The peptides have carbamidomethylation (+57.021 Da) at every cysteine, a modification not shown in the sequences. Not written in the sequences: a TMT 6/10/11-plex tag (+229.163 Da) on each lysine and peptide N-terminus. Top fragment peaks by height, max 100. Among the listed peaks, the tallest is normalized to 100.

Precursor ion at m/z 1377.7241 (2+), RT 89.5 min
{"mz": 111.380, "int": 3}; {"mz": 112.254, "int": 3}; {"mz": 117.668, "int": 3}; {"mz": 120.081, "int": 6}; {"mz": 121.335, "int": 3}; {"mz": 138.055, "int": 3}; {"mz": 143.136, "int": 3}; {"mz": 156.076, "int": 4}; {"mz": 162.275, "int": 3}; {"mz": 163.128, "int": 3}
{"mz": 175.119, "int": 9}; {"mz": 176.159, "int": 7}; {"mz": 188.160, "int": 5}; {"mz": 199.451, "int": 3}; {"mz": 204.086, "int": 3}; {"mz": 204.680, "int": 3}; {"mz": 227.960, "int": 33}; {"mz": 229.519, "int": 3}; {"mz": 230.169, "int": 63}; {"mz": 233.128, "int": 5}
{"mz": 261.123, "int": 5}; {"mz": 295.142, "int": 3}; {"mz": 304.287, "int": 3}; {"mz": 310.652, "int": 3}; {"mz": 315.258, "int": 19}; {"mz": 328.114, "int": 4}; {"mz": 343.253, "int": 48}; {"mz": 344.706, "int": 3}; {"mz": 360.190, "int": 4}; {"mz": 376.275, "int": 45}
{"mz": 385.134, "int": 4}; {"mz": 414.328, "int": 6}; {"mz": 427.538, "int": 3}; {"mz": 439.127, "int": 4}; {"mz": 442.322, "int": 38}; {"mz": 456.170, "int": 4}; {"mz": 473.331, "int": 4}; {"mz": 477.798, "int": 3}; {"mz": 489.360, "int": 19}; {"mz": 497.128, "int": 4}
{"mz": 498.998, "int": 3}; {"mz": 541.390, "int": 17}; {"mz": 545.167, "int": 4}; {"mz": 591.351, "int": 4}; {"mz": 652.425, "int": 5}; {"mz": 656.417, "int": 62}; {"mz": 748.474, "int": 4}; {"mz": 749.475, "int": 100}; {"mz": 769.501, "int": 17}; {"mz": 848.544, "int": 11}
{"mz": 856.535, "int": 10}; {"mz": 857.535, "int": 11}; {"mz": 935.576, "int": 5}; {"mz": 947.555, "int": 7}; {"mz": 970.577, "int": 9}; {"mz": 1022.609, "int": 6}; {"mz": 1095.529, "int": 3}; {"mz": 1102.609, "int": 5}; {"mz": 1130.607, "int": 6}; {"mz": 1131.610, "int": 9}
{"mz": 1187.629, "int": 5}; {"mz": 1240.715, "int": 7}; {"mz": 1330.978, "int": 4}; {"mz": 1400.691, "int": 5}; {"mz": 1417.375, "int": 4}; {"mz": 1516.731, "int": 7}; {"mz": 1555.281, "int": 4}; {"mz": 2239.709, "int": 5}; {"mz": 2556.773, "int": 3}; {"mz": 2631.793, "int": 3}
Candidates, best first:
- LVVDLSNCGPDDAFSSVPYIK - 99%
Molecular formula: C118[13C]8H198N26[15N]2O38S
Calculated monoisotopic mass: 2753.4352 Da
Error: -0.6 ppm
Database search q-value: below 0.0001
Neutral mass: 2753.434 Da
Residues the ladder does not order: P10-D12, A13-F14
Annotated peaks: 749.475 -> y_4 | 230.169 -> intact tag | 656.417 -> b_4 | 343.253 -> b_1 | 376.275 -> y_1 | 442.322 -> b_2 | 315.258 -> a_1 | 489.360 -> y_2 | 769.501 -> b_5 | 541.390 -> b_3 | 857.535 -> b_6 iso1 | 848.544 -> y_5 | 856.535 -> b_6 | 970.577 -> b_7 | 1240.715 -> y_9 | 1022.609 -> y_7 | 1130.607 -> b_8 | 414.328 -> a_2 | 120.081 -> imm. F | 261.123 -> int. PY | 1187.629 -> b_9 | 935.576 -> y_6 | 1102.609 -> a_8 | 233.128 -> int. PY-28 | 652.425 -> y_3 | 328.114 -> int. PDD | 385.134 -> int. GPDD | 360.190 -> int. VPY

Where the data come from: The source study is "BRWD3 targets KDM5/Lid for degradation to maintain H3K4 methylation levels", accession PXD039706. The biological source of the sample is Drosophila melanogaster. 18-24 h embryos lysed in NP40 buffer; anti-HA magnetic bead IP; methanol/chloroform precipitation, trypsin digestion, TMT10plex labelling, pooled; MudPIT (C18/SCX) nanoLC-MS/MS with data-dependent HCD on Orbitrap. Sample details: material: embryos; time: 18-24 h after egg laying; extract: anti-HA immunoprecipitation; mixed conditions: BRWD3-HA IP and Oregon-R control IP, 3 replicates each. The proteins were cleaved with trypsin. Acquired on Orbitrap Fusion with HCD.